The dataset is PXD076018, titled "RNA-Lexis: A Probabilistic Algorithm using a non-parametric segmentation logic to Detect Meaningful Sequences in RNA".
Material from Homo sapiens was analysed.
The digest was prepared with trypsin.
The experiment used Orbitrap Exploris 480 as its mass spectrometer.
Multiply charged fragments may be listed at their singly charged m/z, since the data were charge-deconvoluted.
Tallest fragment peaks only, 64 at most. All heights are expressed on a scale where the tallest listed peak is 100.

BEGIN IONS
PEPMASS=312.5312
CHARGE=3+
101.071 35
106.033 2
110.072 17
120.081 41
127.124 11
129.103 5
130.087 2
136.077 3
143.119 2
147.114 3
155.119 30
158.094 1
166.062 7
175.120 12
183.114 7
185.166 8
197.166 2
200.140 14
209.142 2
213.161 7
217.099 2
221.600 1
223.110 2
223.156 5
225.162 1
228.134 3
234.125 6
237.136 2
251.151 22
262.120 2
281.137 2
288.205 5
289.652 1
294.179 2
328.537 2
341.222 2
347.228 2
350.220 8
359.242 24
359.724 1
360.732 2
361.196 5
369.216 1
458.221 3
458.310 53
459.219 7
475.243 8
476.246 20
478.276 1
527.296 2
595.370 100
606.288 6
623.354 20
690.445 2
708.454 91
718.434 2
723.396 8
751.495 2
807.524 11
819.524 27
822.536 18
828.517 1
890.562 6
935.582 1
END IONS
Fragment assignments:
mz,ion
175.120,y1
288.205,y2
359.242,y3
458.310,y4
595.370,y5
708.454,y6
807.524,y7
228.134,b2
341.222,b3
478.276,b4
158.094,y1-NH3
101.071,a1
200.140,a2
935.582,precursor
185.166,VL-CO internal
209.142,HV-CO internal
213.161,VL internal
223.156,LH-CO internal
237.136,HV internal
251.151,LH internal
350.220,VLH internal
110.072,imm H
Likeliest peptide: [+57.0215]-AVLHVALR
Assignment confidence: moderate
Close rivals: none
Neutral mass: 934.572 Da